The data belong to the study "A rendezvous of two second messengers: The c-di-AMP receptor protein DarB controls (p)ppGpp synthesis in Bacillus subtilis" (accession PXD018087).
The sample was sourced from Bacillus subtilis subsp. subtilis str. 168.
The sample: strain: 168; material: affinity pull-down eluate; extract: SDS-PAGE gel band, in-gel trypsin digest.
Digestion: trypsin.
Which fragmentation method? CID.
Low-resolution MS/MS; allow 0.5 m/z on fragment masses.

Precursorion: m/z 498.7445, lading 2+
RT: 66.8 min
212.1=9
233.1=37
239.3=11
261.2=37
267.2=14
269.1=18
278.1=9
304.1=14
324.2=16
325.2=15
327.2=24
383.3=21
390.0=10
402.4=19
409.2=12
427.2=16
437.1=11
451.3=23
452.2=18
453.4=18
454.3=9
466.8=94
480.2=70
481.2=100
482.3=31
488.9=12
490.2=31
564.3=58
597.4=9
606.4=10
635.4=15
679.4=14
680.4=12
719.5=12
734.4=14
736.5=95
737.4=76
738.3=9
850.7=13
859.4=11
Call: M(ox)LGDLFER
Posterior probability: 0.99
PTMs: oxidation on M1; Monoisotopic mass: 995.4746 Da; Precursor error: -0.2 ppm; Bond coverage: 5 of 7; Protein match: HTH-type transcriptional repressor YetL (yetL, O31541); Species: Bacillus subtilis; Residues whose order the peaks leave open: M1-L2, E7-R8
Fragment assignments: {"233.1": "a2", "261.2": "b2", "304.1": "y2", "451.3": "y3", "490.2": "precursor-H2O^2", "564.3": "y4", "679.4": "y5", "719.5": "y6-NH3", "736.5": "y6"}